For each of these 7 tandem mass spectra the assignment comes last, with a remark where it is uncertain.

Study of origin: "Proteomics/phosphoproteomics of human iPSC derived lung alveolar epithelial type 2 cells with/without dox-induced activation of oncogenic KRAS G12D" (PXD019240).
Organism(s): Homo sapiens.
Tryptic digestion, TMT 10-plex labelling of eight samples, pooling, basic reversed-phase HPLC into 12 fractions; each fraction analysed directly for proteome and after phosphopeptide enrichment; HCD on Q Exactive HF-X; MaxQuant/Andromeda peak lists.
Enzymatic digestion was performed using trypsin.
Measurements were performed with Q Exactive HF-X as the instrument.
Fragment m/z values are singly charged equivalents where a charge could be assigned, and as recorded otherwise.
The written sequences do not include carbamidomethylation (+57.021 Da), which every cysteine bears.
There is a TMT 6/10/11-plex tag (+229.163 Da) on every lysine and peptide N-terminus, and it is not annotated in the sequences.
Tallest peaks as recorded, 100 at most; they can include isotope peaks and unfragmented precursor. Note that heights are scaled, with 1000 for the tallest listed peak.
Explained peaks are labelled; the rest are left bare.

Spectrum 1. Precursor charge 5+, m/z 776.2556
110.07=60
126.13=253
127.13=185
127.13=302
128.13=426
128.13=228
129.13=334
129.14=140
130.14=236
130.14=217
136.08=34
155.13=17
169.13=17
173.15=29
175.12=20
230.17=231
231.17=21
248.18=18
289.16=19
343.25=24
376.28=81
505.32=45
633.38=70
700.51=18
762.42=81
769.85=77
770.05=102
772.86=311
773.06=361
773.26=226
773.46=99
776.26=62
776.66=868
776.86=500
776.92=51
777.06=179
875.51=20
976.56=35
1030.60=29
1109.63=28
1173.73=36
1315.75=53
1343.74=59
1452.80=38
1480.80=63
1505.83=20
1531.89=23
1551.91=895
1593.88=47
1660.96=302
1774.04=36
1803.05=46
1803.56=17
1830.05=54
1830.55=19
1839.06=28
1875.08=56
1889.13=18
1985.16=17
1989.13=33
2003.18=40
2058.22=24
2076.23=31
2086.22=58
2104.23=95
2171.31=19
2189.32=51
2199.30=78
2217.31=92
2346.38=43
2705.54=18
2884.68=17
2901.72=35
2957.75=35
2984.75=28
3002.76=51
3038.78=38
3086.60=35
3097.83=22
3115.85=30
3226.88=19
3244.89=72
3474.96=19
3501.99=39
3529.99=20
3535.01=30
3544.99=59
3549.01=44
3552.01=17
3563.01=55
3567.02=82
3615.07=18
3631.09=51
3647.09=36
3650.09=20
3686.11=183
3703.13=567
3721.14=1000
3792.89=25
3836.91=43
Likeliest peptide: unassigned

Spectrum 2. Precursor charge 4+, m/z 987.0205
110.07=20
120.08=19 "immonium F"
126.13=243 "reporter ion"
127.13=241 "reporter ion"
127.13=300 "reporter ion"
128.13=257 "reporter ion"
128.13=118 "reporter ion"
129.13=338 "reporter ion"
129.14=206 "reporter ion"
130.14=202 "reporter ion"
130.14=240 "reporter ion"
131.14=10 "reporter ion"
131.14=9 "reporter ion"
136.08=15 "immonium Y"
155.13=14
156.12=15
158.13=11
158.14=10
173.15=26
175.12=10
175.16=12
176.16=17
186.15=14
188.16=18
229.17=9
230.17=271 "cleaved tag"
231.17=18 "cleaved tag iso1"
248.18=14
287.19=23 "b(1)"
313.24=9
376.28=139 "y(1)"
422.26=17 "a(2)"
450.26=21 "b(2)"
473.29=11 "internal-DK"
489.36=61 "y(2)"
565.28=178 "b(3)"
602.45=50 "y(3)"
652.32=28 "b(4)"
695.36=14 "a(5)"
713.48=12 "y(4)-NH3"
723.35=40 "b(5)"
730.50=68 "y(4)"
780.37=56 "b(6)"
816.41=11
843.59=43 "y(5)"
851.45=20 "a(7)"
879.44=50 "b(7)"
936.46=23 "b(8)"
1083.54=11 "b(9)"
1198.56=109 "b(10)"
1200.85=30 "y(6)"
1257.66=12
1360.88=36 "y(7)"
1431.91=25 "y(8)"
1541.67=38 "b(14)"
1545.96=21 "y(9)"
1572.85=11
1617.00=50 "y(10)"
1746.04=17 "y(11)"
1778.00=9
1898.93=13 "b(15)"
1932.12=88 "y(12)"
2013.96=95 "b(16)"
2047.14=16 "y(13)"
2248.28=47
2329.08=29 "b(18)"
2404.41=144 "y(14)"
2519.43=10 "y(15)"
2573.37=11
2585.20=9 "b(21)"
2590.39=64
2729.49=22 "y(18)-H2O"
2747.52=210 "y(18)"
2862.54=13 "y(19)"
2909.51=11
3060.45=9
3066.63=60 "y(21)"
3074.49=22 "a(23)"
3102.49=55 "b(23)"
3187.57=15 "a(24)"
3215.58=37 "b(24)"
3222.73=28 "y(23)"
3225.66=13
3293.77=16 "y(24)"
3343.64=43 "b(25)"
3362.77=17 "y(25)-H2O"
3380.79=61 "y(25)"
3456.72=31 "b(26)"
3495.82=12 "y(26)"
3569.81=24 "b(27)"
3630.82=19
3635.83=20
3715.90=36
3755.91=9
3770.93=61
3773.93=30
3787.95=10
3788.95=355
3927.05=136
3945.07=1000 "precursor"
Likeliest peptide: GYDSAGVGFDGGNDKDWEANACKIQLIK (confidence 0.99)
Modified residues: only the fixed ones
Molecular formula: C163[13C]16H278N40[15N]4O53S
Order not shown by the fragments: G11-N13

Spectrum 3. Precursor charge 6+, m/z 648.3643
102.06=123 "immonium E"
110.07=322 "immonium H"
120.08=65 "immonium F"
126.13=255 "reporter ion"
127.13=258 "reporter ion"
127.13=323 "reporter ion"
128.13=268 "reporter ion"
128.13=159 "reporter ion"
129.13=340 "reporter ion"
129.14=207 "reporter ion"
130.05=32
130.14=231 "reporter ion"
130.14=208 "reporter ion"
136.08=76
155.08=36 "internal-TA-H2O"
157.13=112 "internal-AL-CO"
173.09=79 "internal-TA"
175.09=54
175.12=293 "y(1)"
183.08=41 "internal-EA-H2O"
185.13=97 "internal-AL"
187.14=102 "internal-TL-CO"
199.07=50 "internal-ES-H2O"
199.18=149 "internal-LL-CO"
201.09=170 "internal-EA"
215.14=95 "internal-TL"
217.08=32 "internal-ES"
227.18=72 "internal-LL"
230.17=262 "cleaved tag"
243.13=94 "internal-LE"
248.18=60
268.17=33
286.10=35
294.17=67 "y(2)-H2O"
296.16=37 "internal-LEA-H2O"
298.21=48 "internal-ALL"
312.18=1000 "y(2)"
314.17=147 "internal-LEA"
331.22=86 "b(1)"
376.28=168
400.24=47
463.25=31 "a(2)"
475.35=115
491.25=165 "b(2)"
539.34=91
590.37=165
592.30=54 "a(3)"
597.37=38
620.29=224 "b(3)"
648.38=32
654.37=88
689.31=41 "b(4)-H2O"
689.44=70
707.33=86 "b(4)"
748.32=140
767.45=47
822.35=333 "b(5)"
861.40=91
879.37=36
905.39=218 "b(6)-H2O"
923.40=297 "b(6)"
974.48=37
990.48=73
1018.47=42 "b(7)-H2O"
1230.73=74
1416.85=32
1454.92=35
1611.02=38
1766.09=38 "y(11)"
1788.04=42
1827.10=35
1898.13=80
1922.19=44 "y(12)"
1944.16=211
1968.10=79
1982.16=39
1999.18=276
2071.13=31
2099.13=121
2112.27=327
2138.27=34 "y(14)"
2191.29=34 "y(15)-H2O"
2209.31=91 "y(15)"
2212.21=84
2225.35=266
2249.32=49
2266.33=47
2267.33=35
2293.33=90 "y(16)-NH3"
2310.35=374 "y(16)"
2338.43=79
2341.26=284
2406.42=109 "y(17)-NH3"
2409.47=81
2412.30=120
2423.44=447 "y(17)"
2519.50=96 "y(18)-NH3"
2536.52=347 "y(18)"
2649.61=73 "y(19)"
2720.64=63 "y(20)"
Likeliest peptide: TCESDTLEALLLTASERPKPLLFKGDHR (confidence 0.99)
Modified residues: only the fixed ones
Molecular formula: C163[13C]12H289N42[15N]3O51S
Order not shown by the fragments: L7-E8, S15-E16, P18-D26

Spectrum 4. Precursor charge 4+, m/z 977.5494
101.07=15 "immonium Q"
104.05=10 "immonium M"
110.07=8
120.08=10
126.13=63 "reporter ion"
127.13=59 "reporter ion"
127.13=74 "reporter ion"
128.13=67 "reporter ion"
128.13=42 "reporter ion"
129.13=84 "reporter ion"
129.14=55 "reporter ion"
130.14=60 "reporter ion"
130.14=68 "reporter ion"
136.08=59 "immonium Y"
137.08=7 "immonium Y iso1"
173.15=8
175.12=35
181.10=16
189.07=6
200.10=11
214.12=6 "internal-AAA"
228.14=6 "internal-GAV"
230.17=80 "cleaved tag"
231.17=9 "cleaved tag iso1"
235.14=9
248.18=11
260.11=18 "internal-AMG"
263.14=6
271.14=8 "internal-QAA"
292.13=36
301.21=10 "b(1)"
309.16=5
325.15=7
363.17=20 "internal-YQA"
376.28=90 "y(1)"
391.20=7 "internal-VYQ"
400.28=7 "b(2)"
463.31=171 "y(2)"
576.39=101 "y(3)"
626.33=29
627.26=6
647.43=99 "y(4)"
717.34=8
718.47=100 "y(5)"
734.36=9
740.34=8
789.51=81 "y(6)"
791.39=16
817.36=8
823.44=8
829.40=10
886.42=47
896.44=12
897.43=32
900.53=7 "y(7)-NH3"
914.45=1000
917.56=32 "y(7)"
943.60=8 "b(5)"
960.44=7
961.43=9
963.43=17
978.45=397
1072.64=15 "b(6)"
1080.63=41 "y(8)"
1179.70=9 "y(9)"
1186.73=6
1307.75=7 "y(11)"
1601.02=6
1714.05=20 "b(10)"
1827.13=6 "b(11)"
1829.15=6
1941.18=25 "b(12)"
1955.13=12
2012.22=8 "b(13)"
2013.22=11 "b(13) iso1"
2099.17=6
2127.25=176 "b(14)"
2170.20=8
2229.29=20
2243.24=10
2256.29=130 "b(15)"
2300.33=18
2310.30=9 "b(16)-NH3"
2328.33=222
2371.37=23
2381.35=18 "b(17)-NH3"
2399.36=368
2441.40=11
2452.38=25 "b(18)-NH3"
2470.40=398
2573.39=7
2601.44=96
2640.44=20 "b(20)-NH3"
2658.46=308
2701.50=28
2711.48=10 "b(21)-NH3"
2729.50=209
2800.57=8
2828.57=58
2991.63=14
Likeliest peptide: AVGKEELGKNINADEAAAMGAVYQAAALSK (confidence 0.90)
Modified residues: only the fixed ones
Molecular formula: C160[13C]16H292N40[15N]4O52S
Order not shown by the fragments: G3-E5, L7-N10, A16-M19, G20-A21

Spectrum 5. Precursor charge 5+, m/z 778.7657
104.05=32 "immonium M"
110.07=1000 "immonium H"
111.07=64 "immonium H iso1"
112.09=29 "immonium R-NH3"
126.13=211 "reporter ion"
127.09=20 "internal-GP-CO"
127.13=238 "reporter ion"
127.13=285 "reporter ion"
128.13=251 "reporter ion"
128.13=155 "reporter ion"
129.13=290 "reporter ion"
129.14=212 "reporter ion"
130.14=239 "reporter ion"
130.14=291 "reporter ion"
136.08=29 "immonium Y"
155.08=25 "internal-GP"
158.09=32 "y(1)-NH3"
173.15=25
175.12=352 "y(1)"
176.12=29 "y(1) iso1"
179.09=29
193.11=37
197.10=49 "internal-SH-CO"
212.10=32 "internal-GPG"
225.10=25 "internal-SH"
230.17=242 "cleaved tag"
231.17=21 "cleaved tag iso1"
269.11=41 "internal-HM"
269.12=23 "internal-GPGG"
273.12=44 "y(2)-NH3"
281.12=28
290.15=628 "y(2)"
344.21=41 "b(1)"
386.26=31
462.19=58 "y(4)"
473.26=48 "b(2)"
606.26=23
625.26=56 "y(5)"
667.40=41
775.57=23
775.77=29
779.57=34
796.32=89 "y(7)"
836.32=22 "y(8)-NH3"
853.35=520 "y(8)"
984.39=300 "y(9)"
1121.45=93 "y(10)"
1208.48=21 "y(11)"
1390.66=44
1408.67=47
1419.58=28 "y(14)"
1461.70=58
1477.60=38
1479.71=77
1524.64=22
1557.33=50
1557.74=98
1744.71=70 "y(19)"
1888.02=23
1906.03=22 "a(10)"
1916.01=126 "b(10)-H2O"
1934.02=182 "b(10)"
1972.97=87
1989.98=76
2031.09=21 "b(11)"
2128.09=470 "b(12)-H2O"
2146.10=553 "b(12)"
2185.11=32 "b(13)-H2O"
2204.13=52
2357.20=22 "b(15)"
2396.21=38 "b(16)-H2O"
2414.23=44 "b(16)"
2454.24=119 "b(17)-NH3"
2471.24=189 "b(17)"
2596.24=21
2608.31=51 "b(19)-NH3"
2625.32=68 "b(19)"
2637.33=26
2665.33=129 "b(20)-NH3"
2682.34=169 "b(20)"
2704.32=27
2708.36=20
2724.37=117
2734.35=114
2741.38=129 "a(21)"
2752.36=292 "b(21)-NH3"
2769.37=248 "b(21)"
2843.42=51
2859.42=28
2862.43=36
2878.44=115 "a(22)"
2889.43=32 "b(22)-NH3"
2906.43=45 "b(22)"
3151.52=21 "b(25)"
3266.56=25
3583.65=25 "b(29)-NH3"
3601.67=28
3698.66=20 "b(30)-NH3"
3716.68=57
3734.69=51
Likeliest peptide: NECNQCKAP[Oxidation]KPDGPGGGPGGSHMGGNYGDDR (confidence 0.85) or NECNQCKAPKP[Oxidation]DGPGGGPGGSHMGGNYGDDR (confidence 0.15)
Modified residues: oxidation on P9
Molecular formula: C150[13C]12H252N47[15N]3O55S3
Order not shown by the fragments: C3-K10, G13-G15, P18-G19, G28-D29

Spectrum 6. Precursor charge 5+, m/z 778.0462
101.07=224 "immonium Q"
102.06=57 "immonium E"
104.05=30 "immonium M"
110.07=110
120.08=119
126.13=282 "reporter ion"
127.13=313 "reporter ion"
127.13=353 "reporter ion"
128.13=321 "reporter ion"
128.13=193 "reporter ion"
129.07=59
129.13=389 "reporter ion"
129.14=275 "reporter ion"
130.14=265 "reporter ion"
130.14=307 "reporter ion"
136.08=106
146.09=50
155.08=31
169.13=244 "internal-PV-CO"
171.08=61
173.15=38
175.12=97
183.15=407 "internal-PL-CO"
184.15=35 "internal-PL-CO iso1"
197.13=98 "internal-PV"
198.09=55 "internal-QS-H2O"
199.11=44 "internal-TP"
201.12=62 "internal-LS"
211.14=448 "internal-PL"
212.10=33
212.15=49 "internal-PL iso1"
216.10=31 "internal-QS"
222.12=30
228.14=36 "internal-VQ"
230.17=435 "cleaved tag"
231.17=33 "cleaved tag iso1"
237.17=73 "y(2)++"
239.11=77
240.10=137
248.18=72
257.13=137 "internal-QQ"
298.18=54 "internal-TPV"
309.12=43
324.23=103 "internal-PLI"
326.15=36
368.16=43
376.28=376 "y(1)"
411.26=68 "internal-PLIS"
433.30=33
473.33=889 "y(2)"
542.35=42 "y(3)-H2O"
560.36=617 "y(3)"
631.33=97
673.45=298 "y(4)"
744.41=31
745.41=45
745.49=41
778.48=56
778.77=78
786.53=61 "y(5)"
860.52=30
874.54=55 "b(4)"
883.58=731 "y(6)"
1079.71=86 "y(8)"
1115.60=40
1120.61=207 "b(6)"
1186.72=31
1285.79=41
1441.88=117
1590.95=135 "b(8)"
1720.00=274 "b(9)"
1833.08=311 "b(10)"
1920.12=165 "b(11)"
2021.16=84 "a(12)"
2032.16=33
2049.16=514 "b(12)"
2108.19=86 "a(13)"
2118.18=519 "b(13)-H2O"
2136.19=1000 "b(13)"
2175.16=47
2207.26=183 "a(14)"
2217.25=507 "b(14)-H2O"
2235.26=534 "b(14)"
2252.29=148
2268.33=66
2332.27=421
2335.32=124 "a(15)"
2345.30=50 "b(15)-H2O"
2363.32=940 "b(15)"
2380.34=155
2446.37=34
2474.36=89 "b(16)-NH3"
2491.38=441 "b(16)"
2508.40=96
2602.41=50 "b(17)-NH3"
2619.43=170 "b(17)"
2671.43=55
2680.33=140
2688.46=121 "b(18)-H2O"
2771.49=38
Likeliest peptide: SKAEMDLKELSESVQQQSTPVPLISPK (confidence 0.99)
Modified residues: only the fixed ones
Molecular formula: C160[13C]16H297N37[15N]4O53S
Order not shown by the fragments: S1-E4, M5-D6, L7-K8, S18-T19, P20-V21

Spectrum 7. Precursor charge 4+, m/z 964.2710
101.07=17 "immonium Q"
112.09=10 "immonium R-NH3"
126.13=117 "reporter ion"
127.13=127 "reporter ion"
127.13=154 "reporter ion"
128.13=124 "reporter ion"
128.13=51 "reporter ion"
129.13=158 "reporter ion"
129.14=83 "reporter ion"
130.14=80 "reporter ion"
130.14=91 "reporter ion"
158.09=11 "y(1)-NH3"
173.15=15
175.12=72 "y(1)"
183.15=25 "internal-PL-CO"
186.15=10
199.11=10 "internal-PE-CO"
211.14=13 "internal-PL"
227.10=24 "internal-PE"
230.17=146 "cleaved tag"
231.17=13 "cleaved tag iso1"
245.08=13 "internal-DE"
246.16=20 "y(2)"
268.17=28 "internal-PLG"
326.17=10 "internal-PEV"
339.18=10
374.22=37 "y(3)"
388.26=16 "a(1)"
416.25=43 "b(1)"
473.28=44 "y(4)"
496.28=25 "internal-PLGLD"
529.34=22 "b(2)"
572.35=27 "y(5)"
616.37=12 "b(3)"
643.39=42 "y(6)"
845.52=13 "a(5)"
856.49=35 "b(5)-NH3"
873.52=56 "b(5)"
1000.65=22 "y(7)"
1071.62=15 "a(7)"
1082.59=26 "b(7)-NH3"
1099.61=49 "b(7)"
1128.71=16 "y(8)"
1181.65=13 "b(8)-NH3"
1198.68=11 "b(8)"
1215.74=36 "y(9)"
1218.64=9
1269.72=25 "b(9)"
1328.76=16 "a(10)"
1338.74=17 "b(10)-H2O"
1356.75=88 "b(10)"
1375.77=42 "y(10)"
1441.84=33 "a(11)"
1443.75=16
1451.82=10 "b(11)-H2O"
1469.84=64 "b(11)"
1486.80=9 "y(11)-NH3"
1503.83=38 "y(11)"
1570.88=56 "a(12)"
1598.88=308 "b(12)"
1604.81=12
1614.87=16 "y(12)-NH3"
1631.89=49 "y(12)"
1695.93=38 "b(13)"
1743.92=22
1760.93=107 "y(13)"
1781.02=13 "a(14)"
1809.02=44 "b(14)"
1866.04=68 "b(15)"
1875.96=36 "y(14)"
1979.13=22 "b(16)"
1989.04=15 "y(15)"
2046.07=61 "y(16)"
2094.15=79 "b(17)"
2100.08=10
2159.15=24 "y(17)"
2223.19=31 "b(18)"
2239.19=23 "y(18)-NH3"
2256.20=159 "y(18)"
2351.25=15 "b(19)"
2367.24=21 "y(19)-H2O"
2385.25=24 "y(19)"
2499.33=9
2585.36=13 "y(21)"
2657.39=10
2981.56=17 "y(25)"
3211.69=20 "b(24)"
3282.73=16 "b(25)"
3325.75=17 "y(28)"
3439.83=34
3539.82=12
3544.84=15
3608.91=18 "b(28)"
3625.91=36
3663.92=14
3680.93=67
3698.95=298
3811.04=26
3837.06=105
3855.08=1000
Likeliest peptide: WLSTRPEVASIEPLGLDEQQCSQKAVVQAR (confidence 0.99)
Modified residues: only the fixed ones
Molecular formula: C162[13C]8H279N45[15N]2O52S
Order not shown by the fragments: T4-R5, P6-E7